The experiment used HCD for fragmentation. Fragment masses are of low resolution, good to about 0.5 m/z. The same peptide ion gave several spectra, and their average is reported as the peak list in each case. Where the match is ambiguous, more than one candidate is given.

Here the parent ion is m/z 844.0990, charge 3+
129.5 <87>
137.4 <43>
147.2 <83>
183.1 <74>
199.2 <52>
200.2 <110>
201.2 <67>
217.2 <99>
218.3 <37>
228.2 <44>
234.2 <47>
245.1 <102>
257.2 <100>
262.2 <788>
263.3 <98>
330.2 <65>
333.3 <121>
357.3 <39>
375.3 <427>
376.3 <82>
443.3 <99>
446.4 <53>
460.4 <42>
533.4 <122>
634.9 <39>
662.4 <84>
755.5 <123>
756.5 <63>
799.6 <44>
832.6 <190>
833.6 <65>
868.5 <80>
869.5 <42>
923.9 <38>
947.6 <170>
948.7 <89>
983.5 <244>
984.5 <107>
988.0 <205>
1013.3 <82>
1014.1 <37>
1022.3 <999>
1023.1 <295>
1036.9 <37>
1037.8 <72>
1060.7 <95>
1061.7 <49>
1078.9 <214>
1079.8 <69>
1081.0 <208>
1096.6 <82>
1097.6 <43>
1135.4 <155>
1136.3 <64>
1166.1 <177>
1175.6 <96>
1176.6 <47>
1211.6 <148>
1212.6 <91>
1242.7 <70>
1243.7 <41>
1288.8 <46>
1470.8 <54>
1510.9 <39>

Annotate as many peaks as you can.
147.2 y1 +K; 333.3 y3 +AD; 446.4 y4 +I; 533.4 y5 +S; 662.4 y6 +E; 832.6 y8 +GL; 947.6 y9 +D; 1060.7 y10 +I; 1175.6 y11 +D; 1288.8 y12 +I; 1022.3 y18^2; 1078.9 y19^2 +I; 375.3 b3 +FNL; 1242.7 b10; 1470.8 b12 +ID; 1013.3 y18-18^2; 357.3 b3-18; 1096.6 b9-17; 234.2 a2; 460.4 a4; 245.1 b2-17 or y2-17; 262.2 y2 or b2; 1135.4 y20^2 or b20^2; 376.3 b3 isotope; 833.6 y8 isotope; 948.7 y9 isotope; 1061.7 y10 isotope; 1097.6 b9-17 isotope; 1176.6 y11 isotope; 1243.7 b10 isotope

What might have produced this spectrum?
FNLIPERGWEIDIDGLESIADK - secure, 99%